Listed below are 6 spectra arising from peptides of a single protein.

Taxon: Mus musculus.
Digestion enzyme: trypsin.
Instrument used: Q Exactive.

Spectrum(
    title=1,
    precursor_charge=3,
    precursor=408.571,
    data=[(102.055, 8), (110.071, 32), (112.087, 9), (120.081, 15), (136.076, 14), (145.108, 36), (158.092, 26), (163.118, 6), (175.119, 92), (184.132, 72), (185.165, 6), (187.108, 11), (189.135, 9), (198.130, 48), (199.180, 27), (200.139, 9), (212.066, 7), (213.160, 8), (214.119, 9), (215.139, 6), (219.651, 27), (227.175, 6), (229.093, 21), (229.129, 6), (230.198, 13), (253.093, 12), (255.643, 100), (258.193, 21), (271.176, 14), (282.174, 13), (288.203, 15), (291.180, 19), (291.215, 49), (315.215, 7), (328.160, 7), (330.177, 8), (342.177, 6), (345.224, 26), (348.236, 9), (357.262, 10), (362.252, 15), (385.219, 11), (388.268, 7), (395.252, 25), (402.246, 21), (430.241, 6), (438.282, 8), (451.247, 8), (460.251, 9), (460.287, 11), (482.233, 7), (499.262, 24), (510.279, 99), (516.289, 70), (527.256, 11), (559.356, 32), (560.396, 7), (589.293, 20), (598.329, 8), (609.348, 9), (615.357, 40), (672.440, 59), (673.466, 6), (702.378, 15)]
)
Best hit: (+144.10)-LHDVVNNLR - 0.99
Identified fragments: 175.12 [y1]; 288.20 [y2]; 402.25 [y3]; 516.29 [y4]; 615.36 [y5]; 258.19 [b1]; 395.25 [b2]; 198.13 [b2 2+]; 510.28 [b3]; 255.64 [b3 2+]; 609.35 [b4]; 158.09 [y1-NH3]; 271.18 [y2-NH3]; 385.22 [y3-NH3]; 499.26 [y4-NH3]; 598.33 [y5-NH3]; 230.20 [a1]; 214.12 [int. VN]; 229.09 [int. NN]; 253.09 [int. HD]; 328.16 [int. VNN]; 342.18 [int. NNL]; 110.07 [imm(H)]; 112.09 [imm(R-NH3)]; 145.11 [tag ion]

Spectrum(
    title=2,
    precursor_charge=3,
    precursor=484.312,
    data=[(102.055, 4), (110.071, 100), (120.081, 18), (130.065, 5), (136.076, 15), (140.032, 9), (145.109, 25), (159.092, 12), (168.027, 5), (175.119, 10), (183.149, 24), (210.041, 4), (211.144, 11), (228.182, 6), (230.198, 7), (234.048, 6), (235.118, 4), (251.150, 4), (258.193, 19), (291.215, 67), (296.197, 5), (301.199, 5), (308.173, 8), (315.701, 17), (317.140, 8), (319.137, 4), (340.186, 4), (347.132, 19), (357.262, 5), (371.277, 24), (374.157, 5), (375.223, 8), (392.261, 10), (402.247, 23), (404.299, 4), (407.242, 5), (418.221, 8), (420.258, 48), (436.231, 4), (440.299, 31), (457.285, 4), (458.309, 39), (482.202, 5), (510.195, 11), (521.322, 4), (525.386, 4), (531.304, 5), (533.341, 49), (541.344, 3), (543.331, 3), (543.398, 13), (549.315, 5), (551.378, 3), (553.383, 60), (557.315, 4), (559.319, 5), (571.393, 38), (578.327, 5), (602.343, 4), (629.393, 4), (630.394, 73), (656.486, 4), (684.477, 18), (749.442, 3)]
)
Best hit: (+144.10)-LLSLLHPLEK(+144.10) - 0.99
Identified fragments: 291.22 [y1]; 420.26 [y2]; 533.34 [y3]; 630.39 [y4]; 315.70 [y4 2+]; 258.19 [b1]; 371.28 [b2]; 458.31 [b3]; 571.39 [b4]; 684.48 [b5]; 402.25 [y2-H2O]; 749.44 [y5-H2O]; 375.22 [y5-H2O 2+]; 440.30 [b3-H2O]; 553.38 [b4-H2O]; 230.20 [a1]; 543.40 [a4]; 656.49 [a5]; 183.15 [int. PL-CO]; 211.14 [int. PL]; 235.12 [int. HP]; 251.15 [int. LH]; 340.19 [int. PLE]; 102.06 [imm(E)]; 110.07 [imm(H)]; 145.11 [tag ion]

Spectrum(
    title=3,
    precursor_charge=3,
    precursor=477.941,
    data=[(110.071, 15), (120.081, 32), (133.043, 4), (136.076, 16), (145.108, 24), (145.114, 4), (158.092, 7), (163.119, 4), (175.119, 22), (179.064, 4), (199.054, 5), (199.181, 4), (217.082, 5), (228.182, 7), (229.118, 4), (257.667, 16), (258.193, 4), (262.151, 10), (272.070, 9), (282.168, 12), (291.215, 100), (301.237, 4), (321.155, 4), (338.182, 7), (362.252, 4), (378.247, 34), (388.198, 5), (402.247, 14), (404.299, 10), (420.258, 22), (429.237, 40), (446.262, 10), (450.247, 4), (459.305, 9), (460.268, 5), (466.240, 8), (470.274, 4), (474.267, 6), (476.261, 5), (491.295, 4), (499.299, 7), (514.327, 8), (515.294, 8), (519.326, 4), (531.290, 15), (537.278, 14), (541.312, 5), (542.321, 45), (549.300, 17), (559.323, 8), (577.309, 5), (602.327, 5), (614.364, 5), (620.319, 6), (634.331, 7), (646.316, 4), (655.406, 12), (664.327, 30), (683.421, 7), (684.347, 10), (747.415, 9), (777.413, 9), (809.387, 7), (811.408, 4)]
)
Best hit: (+144.10)-HFIIIDEEK(+144.10) - 0.99
Identified fragments: 291.22 [y1]; 420.26 [y2]; 549.30 [y3]; 664.33 [y4]; 777.41 [y5]; 282.17 [b1]; 429.24 [b2]; 542.32 [b3]; 655.41 [b4]; 402.25 [y2-H2O]; 531.29 [y3-H2O]; 646.32 [y4-H2O]; 514.33 [a3]; 229.12 [int. ID]; 110.07 [imm(H)]; 120.08 [imm(F)]; 145.11 [tag ion]

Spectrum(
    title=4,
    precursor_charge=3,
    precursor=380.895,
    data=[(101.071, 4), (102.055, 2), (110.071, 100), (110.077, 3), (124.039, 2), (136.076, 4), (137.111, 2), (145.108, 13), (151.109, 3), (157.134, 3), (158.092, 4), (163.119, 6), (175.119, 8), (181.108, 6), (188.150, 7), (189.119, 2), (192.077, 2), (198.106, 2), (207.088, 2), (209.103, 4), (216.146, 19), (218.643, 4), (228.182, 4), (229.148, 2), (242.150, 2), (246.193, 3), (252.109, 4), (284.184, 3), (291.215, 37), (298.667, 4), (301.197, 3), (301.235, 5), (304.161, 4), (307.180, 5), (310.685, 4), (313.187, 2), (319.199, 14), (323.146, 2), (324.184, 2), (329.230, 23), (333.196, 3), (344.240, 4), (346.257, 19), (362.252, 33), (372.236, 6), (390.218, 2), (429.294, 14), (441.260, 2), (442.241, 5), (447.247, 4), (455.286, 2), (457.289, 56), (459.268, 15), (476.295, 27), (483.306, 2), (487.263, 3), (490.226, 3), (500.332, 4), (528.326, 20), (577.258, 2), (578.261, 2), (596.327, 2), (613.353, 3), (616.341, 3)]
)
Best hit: (+144.10)-ALQAHNAK(+144.10) - 0.99
Identified fragments: 291.22 [y1]; 362.25 [y2]; 476.30 [y3]; 613.35 [y4]; 307.18 [y4 2+]; 216.15 [b1]; 329.23 [b2]; 457.29 [b3]; 528.33 [b4]; 333.20 [b5 2+]; 390.22 [b6 2+]; 344.24 [y2-H2O]; 459.27 [y3-NH3]; 596.33 [y4-NH3]; 298.67 [y4-NH3 2+]; 188.15 [a1]; 301.24 [a2]; 429.29 [a3]; 500.33 [a4]; 181.11 [int. AH-CO]; 209.10 [int. AH]; 242.15 [int. LQ]; 252.11 [int. HN]; 313.19 [int. LQA]; 323.15 [int. AHN]; 101.07 [imm(Q)]; 110.07 [imm(H)]; 145.11 [tag ion]

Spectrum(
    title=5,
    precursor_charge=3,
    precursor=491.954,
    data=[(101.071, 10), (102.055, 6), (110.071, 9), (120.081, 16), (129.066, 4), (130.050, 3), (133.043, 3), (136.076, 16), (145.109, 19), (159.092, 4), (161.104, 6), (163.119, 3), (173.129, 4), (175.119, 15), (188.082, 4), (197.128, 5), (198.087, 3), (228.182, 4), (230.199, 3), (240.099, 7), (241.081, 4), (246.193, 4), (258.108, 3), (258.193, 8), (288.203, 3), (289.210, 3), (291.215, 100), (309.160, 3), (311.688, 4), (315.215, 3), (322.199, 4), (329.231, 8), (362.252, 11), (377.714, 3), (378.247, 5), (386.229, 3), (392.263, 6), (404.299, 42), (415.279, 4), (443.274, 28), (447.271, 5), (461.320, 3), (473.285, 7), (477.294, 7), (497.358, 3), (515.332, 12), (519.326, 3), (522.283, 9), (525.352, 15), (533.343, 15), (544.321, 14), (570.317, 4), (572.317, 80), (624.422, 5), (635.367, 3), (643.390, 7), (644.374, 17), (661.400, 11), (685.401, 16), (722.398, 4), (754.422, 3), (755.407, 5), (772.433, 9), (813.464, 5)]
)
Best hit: (+144.10)-LANELQQELK(+144.10) - 0.99
Identified fragments: 291.22 [y1]; 404.30 [y2]; 533.34 [y3]; 661.40 [y4]; 258.19 [b1]; 329.23 [b2]; 443.27 [b3]; 572.32 [b4]; 685.40 [b5]; 813.46 [b6]; 515.33 [y3-H2O]; 643.39 [y4-H2O]; 644.37 [y4-NH3]; 322.20 [y4-H2O 2+]; 772.43 [y5-NH3]; 386.23 [y5-H2O 2+]; 230.20 [a1]; 415.28 [a3]; 544.32 [a4]; 240.10 [int. QE-H2O]; 258.11 [int. QE]; 101.07 [imm(Q)]; 102.06 [imm(E)]; 145.11 [tag ion]

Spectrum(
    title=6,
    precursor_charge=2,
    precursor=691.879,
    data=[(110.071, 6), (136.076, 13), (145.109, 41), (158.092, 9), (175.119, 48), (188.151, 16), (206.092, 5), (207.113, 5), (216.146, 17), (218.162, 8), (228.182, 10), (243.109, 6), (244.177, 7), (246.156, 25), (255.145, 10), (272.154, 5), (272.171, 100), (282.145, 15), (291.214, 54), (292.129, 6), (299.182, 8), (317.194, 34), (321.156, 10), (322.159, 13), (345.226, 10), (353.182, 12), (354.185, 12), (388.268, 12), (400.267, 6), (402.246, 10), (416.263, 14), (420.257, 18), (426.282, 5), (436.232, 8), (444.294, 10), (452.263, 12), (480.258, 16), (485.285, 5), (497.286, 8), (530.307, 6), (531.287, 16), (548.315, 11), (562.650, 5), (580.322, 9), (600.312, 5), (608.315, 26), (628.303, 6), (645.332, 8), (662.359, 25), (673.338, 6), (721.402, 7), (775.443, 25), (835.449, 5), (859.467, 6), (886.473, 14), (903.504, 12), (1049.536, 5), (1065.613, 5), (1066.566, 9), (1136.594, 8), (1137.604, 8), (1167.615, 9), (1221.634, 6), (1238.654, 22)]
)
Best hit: (+144.10)-ATYQLNQEK(+144.10) - 0.99
Identified fragments: 291.21 [y1]; 420.26 [y2]; 548.32 [y3]; 662.36 [y4]; 775.44 [y5]; 903.50 [y6]; 1066.57 [y7]; 1167.62 [y8]; 216.15 [b1]; 317.19 [b2]; 480.26 [b3]; 608.32 [b4]; 721.40 [b5]; 835.45 [b6]; 402.25 [y2-H2O]; 530.31 [y3-H2O]; 531.29 [y3-NH3]; 645.33 [y4-NH3]; 886.47 [y6-NH3]; 1049.54 [y7-NH3]; 299.18 [b2-H2O]; 188.15 [a1]; 580.32 [a4]; 243.11 [int. NQ]; 292.13 [int. YQ]; 136.08 [imm(Y)]; 145.11 [tag ion]

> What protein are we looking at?
Dynein regulatory complex protein 1 (Drc1, Q3USS3).

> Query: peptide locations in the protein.
LANELQQELK (174-183), ALQAHNAK (247-254), ATYQLNQEK (307-315), LHDVVNNLR (344-352), HFIIIDEEK (389-397), LLSLLHPLEK (511-520).

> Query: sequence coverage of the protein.
55 out of 753 residues (7%).